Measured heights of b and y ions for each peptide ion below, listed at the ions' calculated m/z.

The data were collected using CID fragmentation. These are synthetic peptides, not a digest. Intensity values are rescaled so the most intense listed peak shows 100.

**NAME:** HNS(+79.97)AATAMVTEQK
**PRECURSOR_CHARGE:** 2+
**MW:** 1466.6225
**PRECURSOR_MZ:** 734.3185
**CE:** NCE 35
252.109(63%) b_2
275.171(26%) y_2
331.618(2%) b_6^2+
403.707(2%) y_7^2+
404.214(9%) y_3
419.107(15%) b_3
432.657(3%) b_8^2+
454.231(1%) y_8^2+
482.191(5%) b_9^2+
490.145(10%) b_4
505.262(97%) y_4
525.268(1%) y_10^2+
532.715(14%) b_10^2+
561.182(50%) b_5
597.236(24%) b_11^2+
604.330(67%) y_5
608.768(1%) y_11^2+
661.266(8%) b_12^2+
662.229(17%) b_6
665.789(13%) y_12^2+
806.408(80%) y_7
864.307(31%) b_8
907.455(100%) y_8
963.375(53%) b_9
978.492(73%) y_9
1049.530(89%) y_10
1064.423(7%) b_10
1193.466(33%) b_11
1216.528(41%) y_11
1321.524(18%) b_12
1330.571(14%) y_12
//

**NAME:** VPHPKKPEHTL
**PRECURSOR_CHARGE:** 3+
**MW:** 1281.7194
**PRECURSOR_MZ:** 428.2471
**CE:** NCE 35
197.128(3%) b_2
233.150(2%) y_2
298.656(1%) y_5^2+
334.187(4%) b_3
362.703(100%) y_6^2+
475.277(13%) y_8^2+
525.796(3%) b_9^2+
543.806(11%) y_9^2+
576.320(2%) b_10^2+
592.333(12%) y_10^2+
596.304(2%) y_5
//

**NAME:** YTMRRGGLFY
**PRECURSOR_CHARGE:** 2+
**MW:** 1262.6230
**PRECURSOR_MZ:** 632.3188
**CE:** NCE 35
182.081(1%) y_1
265.118(1%) b_2
329.150(8%) y_2
354.684(2%) b_5^2+
411.706(2%) b_7^2+
434.743(1%) y_7^2+
468.248(6%) b_8^2+
500.263(4%) y_8^2+
541.782(22%) b_9^2+
550.787(100%) y_9^2+
552.260(4%) b_4
708.361(3%) b_5
712.378(4%) y_6
//

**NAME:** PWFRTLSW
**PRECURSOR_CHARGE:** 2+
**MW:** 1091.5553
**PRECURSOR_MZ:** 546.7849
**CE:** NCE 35
205.097(30%) y_1
284.139(32%) b_2
292.129(31%) y_2
344.682(3%) b_5^2+
401.224(9%) b_6^2+
405.213(2%) y_3
431.208(13%) b_3
444.740(18%) b_7^2+
498.259(3%) y_7^2+
506.261(6%) y_4
587.309(9%) b_4
662.362(11%) y_5
688.357(6%) b_5
801.441(49%) b_6
809.430(100%) y_6
888.473(47%) b_7
995.510(19%) y_7
//

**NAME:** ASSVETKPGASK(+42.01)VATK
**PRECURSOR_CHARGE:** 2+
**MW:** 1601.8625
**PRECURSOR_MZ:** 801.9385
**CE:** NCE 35
319.198(3%) y_3
345.177(2%) b_4
402.235(2%) y_8^2+
418.266(2%) y_4
450.761(2%) y_9^2+
474.219(32%) b_5
514.809(2%) y_10^2+
565.332(4%) y_11^2+
575.267(4%) b_6
588.372(2%) y_5
629.854(2%) y_12^2+
675.404(5%) y_6
679.388(3%) y_13^2+
703.362(7%) b_7
722.904(6%) y_14^2+
746.441(2%) y_7
766.420(4%) y_15^2+
857.436(1%) b_9
900.515(100%) y_9
1028.610(12%) y_10
1129.658(18%) y_11
1185.611(2%) b_12
1258.700(6%) y_12
1284.679(2%) b_13
1355.717(4%) b_14
1456.764(4%) b_15
//

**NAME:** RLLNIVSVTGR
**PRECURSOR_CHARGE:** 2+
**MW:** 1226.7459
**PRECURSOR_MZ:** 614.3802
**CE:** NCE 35
175.119(27%) y_1
232.140(14%) y_2
270.192(14%) b_2
309.682(9%) y_6^2+
333.188(14%) y_3
355.240(18%) b_6^2+
366.224(18%) y_7^2+
383.277(27%) b_3
398.756(9%) b_7^2+
423.246(9%) y_8^2+
432.257(18%) y_4
448.290(18%) b_8^2+
479.788(27%) y_9^2+
497.319(55%) b_4
498.814(45%) b_9^2+
519.289(64%) y_5
527.324(36%) b_10^2+
536.330(27%) y_10^2+
618.357(14%) y_6
709.472(86%) b_6
731.441(45%) y_7
796.504(45%) b_7
845.484(45%) y_8
895.572(73%) b_8
958.568(64%) y_9
996.620(23%) b_9
1053.641(59%) b_10
1071.652(100%) y_10
//

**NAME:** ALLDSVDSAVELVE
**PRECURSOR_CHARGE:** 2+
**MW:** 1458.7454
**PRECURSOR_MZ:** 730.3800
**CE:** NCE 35
247.129(14%) y_2
298.213(7%) b_3
360.213(11%) y_3
413.239(7%) b_4
489.255(54%) y_4
500.271(7%) b_5
588.324(21%) y_5
599.340(46%) b_6
659.361(43%) y_6
714.367(43%) b_7
746.393(7%) y_7
801.399(14%) b_8
861.420(36%) y_8
872.436(18%) b_9
960.488(7%) y_9
971.504(100%) b_10
1047.520(7%) y_10
1100.547(43%) b_11
1162.547(4%) y_11
1213.631(100%) b_12
1312.699(68%) b_13
//

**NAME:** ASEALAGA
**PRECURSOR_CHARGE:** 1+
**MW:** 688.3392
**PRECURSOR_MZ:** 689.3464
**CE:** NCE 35
288.119(3%) b_3
331.198(3%) y_4
359.156(5%) b_4
402.235(4%) y_5
472.240(36%) b_5
531.277(4%) y_6
543.277(100%) b_6
600.299(44%) b_7
//

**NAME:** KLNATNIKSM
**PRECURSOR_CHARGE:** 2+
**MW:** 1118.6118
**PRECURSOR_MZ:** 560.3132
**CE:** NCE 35
237.090(22%) y_2
242.186(5%) b_2
264.661(2%) b_5^2+
321.682(2%) b_6^2+
347.184(2%) y_6^2+
356.229(4%) b_3
365.185(15%) y_3
427.266(5%) b_4
439.724(2%) y_8^2+
442.272(8%) b_8^2+
478.269(12%) y_4
485.788(59%) b_9^2+
496.266(16%) y_9^2+
528.314(100%) b_5
592.312(4%) y_5
642.357(7%) b_6
693.360(7%) y_6
755.441(71%) b_7
764.397(5%) y_7
878.440(16%) y_8
883.536(51%) b_8
970.568(1%) b_9
991.524(15%) y_9
//

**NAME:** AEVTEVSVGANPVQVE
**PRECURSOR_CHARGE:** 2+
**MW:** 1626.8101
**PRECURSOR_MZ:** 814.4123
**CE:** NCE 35
247.129(4%) y_2
300.155(4%) b_3
375.187(5%) y_3
401.203(3%) b_4
474.256(2%) y_4
530.246(12%) b_5
571.309(44%) y_5
629.314(49%) b_6
685.352(55%) y_6
716.346(16%) b_7
756.389(18%) y_7
872.436(6%) b_9
912.479(17%) y_9
943.473(38%) b_10
999.511(100%) y_10
1057.516(29%) b_11
1098.579(15%) y_11
1154.569(2%) b_12
1227.622(3%) y_12
1253.637(10%) b_13
1328.669(5%) y_13
1381.696(14%) b_14
//